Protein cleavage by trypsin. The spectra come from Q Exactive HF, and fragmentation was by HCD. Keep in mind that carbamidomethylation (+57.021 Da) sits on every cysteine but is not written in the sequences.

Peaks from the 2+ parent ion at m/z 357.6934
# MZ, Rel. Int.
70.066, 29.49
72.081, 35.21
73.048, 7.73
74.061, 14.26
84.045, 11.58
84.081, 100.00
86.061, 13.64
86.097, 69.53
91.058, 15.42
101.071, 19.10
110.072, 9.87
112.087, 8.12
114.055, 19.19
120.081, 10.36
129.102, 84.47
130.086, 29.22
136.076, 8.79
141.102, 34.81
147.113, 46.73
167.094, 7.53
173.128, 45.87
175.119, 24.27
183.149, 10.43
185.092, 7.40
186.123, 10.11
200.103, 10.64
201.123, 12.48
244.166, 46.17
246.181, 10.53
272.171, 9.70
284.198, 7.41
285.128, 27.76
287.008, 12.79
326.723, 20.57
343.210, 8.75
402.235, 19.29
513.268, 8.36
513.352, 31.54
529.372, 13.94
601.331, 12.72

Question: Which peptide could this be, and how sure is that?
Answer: [Acetyl]-AAQSAPK
ID confidence: 99%

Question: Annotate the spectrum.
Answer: 70.066: Imm-P; 84.045: Imm-Q-NH3; 84.081: Imm-K-NH3; 86.061: a1; 101.071: Imm-Q; 114.055: b1; 129.102: y1-H2O; 130.086: y1-NH3; 147.113: y1; 185.092: b2; 244.166: y2; 402.235: y4; 513.268: y5-NH3; 601.331: y6

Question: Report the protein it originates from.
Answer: Chromatin target of PRMT1 protein (CHTOP, Q9Y3Y2), residues 2 to 8.